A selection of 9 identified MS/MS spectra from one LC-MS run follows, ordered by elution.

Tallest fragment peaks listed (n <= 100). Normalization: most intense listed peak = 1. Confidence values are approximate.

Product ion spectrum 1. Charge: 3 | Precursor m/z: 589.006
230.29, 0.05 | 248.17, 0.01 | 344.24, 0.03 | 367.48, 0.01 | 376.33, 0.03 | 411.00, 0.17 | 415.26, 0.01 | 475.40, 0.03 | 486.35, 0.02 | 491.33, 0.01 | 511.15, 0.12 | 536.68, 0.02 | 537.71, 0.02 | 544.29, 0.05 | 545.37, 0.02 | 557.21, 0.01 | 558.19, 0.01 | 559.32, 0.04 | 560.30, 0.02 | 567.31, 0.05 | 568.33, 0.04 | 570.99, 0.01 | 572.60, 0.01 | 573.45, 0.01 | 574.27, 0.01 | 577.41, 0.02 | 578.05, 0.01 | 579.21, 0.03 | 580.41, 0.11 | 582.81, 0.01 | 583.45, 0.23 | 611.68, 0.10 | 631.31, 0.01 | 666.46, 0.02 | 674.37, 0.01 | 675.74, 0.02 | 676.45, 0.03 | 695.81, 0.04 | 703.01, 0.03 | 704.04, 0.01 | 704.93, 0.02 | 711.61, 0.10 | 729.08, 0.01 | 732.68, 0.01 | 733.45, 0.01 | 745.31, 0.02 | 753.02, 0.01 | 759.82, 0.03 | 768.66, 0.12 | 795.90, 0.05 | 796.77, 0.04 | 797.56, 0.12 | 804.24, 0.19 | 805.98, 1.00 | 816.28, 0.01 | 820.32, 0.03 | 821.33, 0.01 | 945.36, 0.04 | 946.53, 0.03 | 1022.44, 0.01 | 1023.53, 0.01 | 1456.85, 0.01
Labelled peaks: precursor-18^3 = 583.45, y3^2 = 411.00, y5^2 = 511.15, y9^2 = 711.61, y7^2 = 611.68, b3 = 544.29, b9^2 = 695.81, b7 = 945.36, y1 = 376.33, b1 = 344.24, y4^2 = 475.40, y8^2 = 675.74, b3+i = 545.37
Candidates, best first: {"(+229.16)-NAESNAESK(+229.16)K(+229.16)": "confident"}
Theoretical neutral mass: 1763.9986 Da
Backbone bonds with an ion: 7 of 9
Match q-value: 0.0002
Taxon: Paratrimastix pyriformis
Order not fixed by the main ion series: S4-N5, S8-K9

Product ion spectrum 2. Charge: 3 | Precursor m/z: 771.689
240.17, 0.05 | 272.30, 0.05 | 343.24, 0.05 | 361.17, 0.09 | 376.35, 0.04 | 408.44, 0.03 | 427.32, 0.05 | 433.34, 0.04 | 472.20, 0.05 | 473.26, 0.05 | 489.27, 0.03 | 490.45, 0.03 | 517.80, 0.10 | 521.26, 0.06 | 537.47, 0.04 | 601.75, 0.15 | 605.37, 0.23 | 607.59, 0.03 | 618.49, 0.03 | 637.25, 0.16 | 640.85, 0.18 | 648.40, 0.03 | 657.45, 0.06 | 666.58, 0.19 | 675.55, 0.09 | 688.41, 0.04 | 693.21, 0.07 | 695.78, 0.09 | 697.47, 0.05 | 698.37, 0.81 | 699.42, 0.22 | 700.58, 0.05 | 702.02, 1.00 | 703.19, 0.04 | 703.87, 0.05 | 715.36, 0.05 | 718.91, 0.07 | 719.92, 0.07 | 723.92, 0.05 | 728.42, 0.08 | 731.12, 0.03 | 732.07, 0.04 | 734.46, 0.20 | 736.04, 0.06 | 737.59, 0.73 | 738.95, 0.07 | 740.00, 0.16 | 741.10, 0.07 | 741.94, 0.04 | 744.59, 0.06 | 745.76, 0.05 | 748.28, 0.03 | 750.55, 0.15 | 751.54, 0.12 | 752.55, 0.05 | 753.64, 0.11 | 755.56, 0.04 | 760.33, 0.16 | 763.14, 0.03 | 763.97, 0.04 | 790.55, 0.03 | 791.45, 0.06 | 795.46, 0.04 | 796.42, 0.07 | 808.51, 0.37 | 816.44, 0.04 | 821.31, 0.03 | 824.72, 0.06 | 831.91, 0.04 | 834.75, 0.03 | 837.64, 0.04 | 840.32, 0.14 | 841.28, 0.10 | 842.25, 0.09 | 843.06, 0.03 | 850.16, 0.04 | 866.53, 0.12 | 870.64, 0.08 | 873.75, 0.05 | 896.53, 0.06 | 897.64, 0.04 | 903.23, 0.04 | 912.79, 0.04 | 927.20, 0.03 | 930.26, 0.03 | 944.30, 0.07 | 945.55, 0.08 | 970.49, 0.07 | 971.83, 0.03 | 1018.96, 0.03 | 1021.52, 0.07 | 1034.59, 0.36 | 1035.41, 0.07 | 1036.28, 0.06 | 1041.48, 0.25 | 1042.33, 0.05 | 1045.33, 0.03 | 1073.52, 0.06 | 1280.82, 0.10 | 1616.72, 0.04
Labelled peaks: b11^2 = 702.02, y6 = 698.37, b12^2 = 737.59, b14^2 = 808.51, y6+i = 699.42, b10^2 = 666.58, b9^2 = 601.75, y8 = 840.32, y8+i = 841.28, b1 = 361.17, b18^2 = 1021.52, b7 = 944.30, b8 = 1073.52, y2 = 272.30, y3 = 343.24, y4 = 472.20, b6 = 816.44, b4 = 688.41
Candidates, best first: {"(+229.16)-MPDDGAQEEEAAAAPEEAPR": "confident"}
Theoretical neutral mass: 2312.0430 Da
Backbone bonds with an ion: 13 of 19
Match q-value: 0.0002
Taxon: Paratrimastix pyriformis
Order not fixed by the main ion series: P2-D4, G5-A6, P15-E16, P19-R20

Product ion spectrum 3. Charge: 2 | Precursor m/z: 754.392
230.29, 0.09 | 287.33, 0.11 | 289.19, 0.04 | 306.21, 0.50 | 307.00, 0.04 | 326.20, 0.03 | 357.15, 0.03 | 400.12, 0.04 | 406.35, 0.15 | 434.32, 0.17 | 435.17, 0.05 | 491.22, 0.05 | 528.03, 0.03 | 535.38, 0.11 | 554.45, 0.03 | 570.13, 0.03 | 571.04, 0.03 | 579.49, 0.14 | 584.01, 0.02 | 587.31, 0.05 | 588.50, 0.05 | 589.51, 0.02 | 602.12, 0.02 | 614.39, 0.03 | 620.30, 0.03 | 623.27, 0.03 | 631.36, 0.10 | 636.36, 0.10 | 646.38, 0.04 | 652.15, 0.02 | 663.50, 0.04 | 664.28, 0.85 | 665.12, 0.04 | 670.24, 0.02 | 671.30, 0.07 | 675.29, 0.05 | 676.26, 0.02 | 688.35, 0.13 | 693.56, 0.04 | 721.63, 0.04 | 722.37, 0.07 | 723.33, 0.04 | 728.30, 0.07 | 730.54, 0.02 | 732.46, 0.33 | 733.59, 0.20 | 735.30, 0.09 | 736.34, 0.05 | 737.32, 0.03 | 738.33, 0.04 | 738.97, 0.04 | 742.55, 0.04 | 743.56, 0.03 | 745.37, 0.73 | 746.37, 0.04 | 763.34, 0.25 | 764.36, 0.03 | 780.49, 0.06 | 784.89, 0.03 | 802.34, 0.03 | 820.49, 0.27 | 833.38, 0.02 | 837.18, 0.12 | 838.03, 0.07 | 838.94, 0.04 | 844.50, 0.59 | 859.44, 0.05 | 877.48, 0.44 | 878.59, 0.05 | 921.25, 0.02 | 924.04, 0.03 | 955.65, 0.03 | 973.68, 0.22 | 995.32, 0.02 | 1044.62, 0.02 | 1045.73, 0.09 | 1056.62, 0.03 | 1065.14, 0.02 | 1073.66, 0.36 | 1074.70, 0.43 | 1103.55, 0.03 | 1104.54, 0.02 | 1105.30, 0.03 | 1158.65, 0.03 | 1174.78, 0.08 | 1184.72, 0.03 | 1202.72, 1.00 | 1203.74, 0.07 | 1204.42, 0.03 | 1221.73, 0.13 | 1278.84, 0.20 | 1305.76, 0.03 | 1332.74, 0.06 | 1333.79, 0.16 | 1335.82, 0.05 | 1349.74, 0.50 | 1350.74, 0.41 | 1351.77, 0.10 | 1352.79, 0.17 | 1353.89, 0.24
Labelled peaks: precursor-18^2 = 745.37, y8-17 = 820.49, y7-17 = 763.34, b8 = 973.68, b12 = 1333.79, y4 = 406.35, y8 = 837.18, y5 = 535.38, y6-18 = 631.36, y8+i = 838.03, y7 = 780.49, y7-17+i = 764.36, b8-18 = 955.65
Candidates, best first: {"(+229.16)-VVAATGMNEGSSR": "fairly confident"}
Theoretical neutral mass: 1506.7663 Da
Backbone bonds with an ion: 5 of 12
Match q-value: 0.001
Taxon: Paratrimastix pyriformis
Order not fixed by the main ion series: V1-T5, M7-N8, G10-S12

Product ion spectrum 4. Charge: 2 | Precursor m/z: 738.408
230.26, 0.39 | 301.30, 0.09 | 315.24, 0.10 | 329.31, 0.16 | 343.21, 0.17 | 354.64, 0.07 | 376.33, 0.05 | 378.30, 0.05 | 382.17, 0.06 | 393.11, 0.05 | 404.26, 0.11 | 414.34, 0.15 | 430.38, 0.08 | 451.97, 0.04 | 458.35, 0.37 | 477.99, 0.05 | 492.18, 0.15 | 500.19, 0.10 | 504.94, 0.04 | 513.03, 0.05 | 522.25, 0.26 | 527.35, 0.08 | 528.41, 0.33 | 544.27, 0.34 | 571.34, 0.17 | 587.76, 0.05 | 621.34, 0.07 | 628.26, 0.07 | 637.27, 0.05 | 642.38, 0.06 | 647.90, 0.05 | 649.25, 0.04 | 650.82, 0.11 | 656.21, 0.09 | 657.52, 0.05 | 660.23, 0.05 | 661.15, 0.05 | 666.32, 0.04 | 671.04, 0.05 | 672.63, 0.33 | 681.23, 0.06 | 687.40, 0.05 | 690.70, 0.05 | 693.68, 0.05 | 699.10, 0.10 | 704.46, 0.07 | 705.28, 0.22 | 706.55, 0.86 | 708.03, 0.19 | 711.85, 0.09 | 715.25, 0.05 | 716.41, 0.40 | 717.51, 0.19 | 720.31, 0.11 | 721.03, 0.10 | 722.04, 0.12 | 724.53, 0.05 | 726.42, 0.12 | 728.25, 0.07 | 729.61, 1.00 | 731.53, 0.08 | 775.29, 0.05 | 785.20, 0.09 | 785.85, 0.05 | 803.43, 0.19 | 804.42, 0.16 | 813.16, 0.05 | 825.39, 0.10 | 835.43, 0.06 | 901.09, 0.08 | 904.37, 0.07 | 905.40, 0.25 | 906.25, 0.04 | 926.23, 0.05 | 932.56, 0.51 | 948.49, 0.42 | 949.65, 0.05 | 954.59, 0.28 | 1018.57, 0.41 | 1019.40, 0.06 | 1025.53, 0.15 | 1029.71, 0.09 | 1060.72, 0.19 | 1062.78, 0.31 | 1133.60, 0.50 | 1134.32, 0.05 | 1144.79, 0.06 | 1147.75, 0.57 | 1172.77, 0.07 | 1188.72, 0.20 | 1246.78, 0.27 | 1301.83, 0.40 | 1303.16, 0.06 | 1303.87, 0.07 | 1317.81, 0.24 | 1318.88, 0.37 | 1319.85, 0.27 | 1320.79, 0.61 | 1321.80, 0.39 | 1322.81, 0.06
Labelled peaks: precursor-18^2 = 729.61, y9 = 1147.75, b6 = 932.56, y8 = 1018.57, b9 = 1301.83, b2 = 458.35, y4 = 544.27, b4 = 672.63, y7 = 905.40, b8 = 1188.72, b7 = 1060.72, b5 = 803.43, b3 = 571.34, b1 = 329.31, a1 = 301.30, a2 = 430.38, y4-17 = 527.35, y8+i = 1019.40, y7+i = 906.25
Candidates, best first: {"(+229.16)-VELTMEQQLR": "confident"}
Theoretical neutral mass: 1474.8017 Da
Backbone bonds with an ion: 9 of 9
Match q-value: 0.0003
Taxon: Paratrimastix pyriformis
Order not fixed by the main ion series: none

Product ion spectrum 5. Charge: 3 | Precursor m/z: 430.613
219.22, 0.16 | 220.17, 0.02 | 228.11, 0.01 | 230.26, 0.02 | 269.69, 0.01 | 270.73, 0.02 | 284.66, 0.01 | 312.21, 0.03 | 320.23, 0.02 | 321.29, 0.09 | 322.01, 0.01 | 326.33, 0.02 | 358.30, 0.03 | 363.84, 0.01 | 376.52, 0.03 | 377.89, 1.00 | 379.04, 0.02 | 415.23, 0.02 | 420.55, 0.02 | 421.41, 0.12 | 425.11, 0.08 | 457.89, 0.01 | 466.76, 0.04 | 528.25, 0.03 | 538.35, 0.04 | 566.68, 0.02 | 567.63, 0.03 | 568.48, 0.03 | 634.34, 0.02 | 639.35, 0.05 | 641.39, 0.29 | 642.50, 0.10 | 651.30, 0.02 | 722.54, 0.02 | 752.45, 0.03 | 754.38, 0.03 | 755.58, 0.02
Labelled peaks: b4 = 639.35, y8^2 = 466.76, y4 = 538.35, b5 = 752.45, b1 = 358.30, y2 = 312.21, y5-17 = 634.34, y5 = 651.30
Candidates, best first: {"(+229.16)-QPLALLLHR": "fairly confident"}
Theoretical neutral mass: 1288.8182 Da
Backbone bonds with an ion: 4 of 8
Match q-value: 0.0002
Taxon: Paratrimastix pyriformis
Order not fixed by the main ion series: P2-A4, H8-R9

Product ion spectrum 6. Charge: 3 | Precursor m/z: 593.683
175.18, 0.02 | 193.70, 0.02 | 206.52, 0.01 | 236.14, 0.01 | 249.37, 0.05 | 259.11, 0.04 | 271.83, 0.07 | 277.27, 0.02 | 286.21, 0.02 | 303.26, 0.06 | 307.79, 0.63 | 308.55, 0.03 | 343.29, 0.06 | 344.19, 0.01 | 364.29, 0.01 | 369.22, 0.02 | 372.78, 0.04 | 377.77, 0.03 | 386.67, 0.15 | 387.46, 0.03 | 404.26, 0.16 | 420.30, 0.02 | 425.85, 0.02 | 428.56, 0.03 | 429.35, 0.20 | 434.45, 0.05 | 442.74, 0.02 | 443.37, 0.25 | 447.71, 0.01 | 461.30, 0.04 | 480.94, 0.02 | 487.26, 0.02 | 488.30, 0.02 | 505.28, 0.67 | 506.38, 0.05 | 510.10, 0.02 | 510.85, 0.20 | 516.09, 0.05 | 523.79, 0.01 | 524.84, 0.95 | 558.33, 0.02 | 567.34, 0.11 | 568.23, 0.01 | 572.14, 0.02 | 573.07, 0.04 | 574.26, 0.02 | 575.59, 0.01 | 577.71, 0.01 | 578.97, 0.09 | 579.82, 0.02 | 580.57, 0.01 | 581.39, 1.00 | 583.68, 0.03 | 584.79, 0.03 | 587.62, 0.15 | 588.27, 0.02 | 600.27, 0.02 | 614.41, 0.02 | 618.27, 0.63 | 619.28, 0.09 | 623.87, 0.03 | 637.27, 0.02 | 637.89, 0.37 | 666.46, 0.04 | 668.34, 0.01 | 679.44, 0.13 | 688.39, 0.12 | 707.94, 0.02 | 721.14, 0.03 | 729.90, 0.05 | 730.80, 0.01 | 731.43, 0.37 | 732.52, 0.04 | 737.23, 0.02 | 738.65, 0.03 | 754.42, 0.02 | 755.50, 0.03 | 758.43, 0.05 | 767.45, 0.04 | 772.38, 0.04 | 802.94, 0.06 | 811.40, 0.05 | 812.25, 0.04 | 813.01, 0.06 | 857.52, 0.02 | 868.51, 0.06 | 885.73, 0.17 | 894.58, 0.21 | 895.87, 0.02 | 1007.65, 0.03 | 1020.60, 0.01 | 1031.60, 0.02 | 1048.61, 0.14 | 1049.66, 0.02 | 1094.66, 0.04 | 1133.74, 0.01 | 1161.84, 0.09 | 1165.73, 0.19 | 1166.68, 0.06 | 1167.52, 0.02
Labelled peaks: b8^2 = 581.39, b7^2 = 524.84, y5 = 505.28, b3^2 = 307.79, y6 = 618.27, y7 = 731.43, b9^2 = 637.89, b6^2 = 443.37, y8 = 894.58, y11 = 1165.73, b6 = 885.73, y4 = 404.26, b5^2 = 386.67, b7 = 1048.61, b10-18^2 = 679.44, b10^2 or y13-18^2 = 688.39, y6+i = 619.28, b8 = 1161.84, y3 = 303.26, b6-17 = 868.51, y11+i = 1166.68, b4^2 = 343.29, y5+i = 506.38, y10 = 1094.66, b12^2 = 767.45, y7+i = 732.52, y9 = 1007.65, b5-17 = 755.50, b7-17 = 1031.60, y5-17 = 488.30, b3 = 614.41, b7+i = 1049.66, y1 = 175.18
Candidates, best first: {"(+229.16)-RIDASLYLITTGAR": "confident"}
Theoretical neutral mass: 1778.0253 Da
Backbone bonds with an ion: 11 of 13
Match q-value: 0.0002
Taxon: Paratrimastix pyriformis
Order not fixed by the main ion series: R1-D3

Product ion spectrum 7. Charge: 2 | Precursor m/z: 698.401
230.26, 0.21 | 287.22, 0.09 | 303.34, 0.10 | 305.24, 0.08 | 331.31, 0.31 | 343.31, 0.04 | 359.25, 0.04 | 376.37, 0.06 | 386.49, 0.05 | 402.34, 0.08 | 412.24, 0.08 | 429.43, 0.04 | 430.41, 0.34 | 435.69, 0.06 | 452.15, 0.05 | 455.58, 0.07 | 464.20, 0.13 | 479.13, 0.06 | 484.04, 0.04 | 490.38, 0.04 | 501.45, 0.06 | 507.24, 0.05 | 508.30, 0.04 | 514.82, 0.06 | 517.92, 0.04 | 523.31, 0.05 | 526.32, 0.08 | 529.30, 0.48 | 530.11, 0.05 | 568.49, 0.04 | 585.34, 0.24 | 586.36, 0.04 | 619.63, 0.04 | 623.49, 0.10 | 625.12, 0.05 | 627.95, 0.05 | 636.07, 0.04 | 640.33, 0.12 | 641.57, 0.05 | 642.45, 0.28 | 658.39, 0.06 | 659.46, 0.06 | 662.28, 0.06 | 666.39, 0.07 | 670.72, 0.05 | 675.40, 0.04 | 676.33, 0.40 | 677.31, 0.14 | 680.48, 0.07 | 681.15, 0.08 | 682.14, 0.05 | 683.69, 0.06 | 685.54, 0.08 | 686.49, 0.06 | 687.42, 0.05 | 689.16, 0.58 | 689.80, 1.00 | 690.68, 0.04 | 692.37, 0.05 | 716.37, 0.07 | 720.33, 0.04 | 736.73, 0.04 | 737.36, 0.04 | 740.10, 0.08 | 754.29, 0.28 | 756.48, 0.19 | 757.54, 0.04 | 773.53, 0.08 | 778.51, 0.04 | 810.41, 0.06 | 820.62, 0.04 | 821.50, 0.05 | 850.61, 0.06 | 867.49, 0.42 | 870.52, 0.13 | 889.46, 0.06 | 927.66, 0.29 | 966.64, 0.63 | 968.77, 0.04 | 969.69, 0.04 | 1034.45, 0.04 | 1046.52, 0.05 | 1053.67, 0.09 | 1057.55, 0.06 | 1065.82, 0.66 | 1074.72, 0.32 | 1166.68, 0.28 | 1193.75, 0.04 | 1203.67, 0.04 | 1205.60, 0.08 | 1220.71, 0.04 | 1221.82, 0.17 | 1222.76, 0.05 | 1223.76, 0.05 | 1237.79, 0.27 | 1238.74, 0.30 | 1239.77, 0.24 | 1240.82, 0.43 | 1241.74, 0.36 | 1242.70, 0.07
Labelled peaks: precursor-18^2 = 689.80, y9 = 1065.82, y8 = 966.64, b3 = 529.30, y7 = 867.49, b2 = 430.41, b8 = 1074.72, b1 = 331.31, b7 = 927.66, b4 = 642.45, b5 = 756.48, b9 = 1221.82, b6 = 870.52, y5 = 640.33, a1 = 303.34, y2-17 = 305.24, a2 = 402.34, y4 = 526.32, a3 = 501.45, b3+i = 530.11, b9+i = 1222.76, b5+i = 757.54, b9-18 = 1203.67, a9 = 1193.75
Candidates, best first: {"(+229.16)-TVVLNNGFFR": "confident"}
Theoretical neutral mass: 1394.7873 Da
Backbone bonds with an ion: 9 of 9
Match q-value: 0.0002
Taxon: Paratrimastix pyriformis
Order not fixed by the main ion series: none

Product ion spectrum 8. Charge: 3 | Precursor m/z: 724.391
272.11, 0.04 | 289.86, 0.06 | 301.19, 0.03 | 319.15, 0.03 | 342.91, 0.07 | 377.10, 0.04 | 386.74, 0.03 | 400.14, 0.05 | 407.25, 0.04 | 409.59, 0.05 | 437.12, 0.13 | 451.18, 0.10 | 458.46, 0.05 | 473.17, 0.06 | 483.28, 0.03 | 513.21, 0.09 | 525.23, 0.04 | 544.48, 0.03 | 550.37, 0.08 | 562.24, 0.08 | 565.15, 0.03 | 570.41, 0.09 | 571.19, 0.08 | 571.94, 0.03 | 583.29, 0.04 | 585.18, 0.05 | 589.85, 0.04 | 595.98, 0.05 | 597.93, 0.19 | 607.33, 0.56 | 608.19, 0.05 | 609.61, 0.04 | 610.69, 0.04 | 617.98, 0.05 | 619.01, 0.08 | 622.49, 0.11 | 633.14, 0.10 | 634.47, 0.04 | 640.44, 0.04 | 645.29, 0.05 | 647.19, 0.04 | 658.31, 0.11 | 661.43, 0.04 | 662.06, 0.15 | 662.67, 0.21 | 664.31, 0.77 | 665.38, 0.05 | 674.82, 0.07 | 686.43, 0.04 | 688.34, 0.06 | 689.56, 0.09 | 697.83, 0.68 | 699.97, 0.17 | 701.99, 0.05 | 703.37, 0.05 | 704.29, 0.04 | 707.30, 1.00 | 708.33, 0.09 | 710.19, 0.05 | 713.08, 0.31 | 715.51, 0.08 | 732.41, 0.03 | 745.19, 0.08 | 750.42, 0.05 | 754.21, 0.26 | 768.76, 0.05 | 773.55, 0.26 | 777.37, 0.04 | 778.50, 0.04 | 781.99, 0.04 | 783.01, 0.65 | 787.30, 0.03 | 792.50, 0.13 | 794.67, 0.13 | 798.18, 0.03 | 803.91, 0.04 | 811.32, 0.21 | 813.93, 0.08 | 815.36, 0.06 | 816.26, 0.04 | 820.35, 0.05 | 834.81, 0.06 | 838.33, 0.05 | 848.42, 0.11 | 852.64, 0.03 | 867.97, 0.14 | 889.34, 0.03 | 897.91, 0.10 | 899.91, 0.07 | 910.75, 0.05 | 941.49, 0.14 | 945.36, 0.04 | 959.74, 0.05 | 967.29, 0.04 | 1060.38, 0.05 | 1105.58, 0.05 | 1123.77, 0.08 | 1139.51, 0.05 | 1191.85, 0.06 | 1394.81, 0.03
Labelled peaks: y6 = 664.31, b12^2 = 697.83, b14^2 = 783.01, y5 = 607.33, b13^2 = 754.21, b5 = 773.55, b15^2 = 811.32, b11^2 = 662.67, b10^2 = 597.93, y14^2 = 699.97, b17^2 = 941.49, b16^2 = 867.97, y3 = 437.12, y8 = 848.42, b4 = 658.31, b9 = 1123.77, y4 = 550.37, y5+i = 608.19, y6+i = 665.38, y7 = 777.37, y2-18 = 272.11, b12 = 1394.81
Candidates, best first: {"(+229.16)-LIDSDPGPVAEALGGLFDR": "confident"}
Theoretical neutral mass: 2170.1473 Da
Backbone bonds with an ion: 11 of 18
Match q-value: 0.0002
Taxon: Paratrimastix pyriformis
Order not fixed by the main ion series: L1-S4, P6-V9, D18-R19

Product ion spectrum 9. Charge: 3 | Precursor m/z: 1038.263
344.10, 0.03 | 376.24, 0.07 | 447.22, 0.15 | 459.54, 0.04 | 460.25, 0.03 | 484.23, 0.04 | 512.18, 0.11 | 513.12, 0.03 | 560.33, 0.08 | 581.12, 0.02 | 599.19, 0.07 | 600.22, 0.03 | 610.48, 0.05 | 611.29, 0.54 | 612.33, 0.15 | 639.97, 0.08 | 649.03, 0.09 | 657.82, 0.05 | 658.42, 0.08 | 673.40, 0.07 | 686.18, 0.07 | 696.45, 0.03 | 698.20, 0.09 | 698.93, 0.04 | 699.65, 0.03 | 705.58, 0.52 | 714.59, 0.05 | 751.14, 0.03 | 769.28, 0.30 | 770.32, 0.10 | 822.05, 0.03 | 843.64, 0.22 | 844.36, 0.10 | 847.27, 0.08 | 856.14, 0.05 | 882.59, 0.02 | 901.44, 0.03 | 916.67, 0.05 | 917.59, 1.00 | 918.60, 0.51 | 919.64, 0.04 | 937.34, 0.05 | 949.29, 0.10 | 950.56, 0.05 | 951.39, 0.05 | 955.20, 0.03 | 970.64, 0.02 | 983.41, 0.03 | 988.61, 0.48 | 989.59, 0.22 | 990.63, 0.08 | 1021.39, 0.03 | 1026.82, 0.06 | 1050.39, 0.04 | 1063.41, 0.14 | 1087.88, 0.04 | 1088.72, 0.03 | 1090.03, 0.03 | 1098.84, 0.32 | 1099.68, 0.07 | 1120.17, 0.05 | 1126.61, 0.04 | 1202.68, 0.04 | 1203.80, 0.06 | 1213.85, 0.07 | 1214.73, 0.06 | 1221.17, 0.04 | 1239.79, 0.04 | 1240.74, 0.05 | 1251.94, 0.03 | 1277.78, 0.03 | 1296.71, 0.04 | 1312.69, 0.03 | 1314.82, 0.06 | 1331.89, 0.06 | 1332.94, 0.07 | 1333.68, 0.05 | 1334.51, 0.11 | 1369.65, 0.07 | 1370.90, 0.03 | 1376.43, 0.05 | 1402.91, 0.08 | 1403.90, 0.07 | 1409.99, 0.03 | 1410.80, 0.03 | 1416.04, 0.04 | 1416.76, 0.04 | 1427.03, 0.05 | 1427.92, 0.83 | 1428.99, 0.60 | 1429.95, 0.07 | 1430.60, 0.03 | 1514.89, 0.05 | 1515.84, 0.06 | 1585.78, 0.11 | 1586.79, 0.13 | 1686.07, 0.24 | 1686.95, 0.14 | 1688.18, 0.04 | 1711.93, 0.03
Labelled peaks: y6 = 917.59, b11 = 1427.92, b11+i = 1428.99, b4 = 611.29, y6+i = 918.60, y7 = 988.61, b19^2 = 1098.84, y14 = 1686.07, y14^2 = 843.64, y7+i = 989.59, y2 = 447.22, b4+i = 612.33, y14+i = 1686.95, b18^2 = 1063.41, b3 = 512.18, b7 = 949.29, y3 = 560.33, b14-18^2 = 847.27, y11 = 1402.91, y4 = 673.40, y11+i = 1403.90, y1 = 376.24, y10 = 1331.89, y16^2 = 950.56, a3 = 484.23, y9 = 1202.68, b10-18 = 1296.71, b3+i = 513.12, b1 = 344.10
Candidates, best first: {"(+229.16)-NPAVPLQTYTIPSVAEDVAPFLIAK(+229.16)": "confident"}
Theoretical neutral mass: 3111.7626 Da
Backbone bonds with an ion: 15 of 24
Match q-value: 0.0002
Taxon: Paratrimastix pyriformis
Order not fixed by the main ion series: P2-A3, P5-Q7, T8-Y9, T10-I11, P12-V14, D17-V18, P20-F21

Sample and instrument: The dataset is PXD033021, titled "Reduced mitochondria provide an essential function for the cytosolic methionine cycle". Taxon: Paratrimastix pyriformis. Recorded for this sample: material: cells; tmt channels: differential centrifugation subcellular fractions (LOPIT). The protease used was trypsin. Acquired on Orbitrap Fusion with CID. Fragment tolerance: 0.5 m/z.